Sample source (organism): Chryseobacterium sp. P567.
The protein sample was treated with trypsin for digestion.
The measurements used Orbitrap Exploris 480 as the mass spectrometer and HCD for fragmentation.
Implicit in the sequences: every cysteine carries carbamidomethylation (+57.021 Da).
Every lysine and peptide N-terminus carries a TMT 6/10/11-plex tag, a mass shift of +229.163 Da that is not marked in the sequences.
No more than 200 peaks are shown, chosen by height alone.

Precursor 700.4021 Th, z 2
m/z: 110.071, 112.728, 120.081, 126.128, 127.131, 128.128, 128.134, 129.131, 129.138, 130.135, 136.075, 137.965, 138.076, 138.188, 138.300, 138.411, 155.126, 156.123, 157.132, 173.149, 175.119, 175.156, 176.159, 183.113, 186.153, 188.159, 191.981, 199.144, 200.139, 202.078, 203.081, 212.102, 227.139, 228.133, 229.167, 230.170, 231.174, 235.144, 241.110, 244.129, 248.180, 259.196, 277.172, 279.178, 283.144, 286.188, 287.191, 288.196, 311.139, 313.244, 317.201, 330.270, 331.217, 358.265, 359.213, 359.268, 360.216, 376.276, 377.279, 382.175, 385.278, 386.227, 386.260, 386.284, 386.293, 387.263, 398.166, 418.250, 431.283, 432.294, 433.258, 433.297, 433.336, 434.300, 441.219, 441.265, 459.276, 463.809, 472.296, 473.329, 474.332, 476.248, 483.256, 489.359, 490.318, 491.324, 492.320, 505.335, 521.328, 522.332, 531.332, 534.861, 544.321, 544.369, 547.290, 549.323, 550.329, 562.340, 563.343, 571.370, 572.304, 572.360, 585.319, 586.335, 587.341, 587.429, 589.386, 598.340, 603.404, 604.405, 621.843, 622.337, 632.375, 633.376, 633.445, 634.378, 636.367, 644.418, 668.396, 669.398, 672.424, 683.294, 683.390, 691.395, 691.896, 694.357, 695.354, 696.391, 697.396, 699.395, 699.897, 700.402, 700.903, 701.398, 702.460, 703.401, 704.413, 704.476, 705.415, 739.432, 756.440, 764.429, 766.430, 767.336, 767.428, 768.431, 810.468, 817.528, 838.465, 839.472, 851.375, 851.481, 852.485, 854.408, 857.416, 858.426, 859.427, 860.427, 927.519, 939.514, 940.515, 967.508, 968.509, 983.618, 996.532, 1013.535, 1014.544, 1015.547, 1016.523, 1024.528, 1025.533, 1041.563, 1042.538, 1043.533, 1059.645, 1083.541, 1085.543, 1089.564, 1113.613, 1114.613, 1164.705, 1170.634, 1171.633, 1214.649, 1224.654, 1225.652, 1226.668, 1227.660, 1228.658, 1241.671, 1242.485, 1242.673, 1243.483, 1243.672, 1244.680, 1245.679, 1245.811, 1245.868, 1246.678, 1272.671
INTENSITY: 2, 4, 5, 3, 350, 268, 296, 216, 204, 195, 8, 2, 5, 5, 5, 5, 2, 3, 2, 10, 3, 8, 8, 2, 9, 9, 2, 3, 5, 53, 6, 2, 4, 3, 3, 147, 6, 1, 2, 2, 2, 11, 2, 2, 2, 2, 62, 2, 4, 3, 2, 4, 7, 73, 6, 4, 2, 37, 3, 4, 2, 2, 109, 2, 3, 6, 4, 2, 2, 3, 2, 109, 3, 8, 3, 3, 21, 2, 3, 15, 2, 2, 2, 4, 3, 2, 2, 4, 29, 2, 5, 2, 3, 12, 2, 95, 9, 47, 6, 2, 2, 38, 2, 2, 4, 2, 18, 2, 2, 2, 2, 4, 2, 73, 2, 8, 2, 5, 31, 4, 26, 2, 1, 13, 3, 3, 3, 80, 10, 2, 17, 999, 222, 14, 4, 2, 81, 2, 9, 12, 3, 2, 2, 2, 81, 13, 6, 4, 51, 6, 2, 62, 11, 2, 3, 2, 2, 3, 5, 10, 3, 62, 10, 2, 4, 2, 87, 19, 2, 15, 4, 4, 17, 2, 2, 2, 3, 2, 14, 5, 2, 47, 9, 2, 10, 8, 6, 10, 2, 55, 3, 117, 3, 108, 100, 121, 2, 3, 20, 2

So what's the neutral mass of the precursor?
The calculation (m/z − 1.00728) × 2 returns 1398.790 Da.

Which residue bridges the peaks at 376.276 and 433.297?
Gap: 57.021 | Match: glycine (G) | Residue mass: 57.021

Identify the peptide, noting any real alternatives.
GVYFAAEGK
Reliability: 99%

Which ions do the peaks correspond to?
y1 +K (376.276); y2 +G (433.297); y3 +E (562.340); y4 +A (633.376); y5 +A (704.413); y6 +F (851.481); y7 +Y (1014.544); y8 +V (1113.613); b1 +G (287.191); b2 +V (386.260); b3 +Y (549.323); b4 +F (696.391); b5 +A (767.428); b6 +A (838.465); b7 +E (967.508); b8 +G (1024.528); y7-H2O (996.532); a1 (259.196); a2 (358.265); a3 (521.328); a4 (668.396); a5 (739.432); a6 (810.468); a7 (939.514); prec-H2O^2+ (691.395); prec^2+ (700.402); internal YF-CO (283.144); internal YF (311.139); internal YFA (382.175); Imm-F (120.081); Imm-Y (136.075); tag ion (230.170); reporter (126.128); reporter (127.131); reporter (128.128); reporter (128.134); reporter (129.131); reporter (129.138); reporter (130.135); tag ion M+1 (231.174); b1 M+1 (288.196); a2 M+1 (359.268); y1 M+1 (377.279); b2 M+1 (387.263); y2 M+1 (434.300); a3 M+1 (522.332); b3 M+1 (550.329); y3 M+1 (563.343); y4 M+1 (634.378); a4 M+1 (669.398); prec-H2O^2+ M+1 (691.896); b4 M+1 (697.396); prec^2+ M+1 (700.903); y5 M+1 (705.415); b5 M+1 (768.431); b6 M+1 (839.472); y6 M+1 (852.485); a7 M+1 (940.515); b7 M+1 (968.509); y7 M+1 (1015.547); b8 M+1 (1025.533); y8 M+1 (1114.613)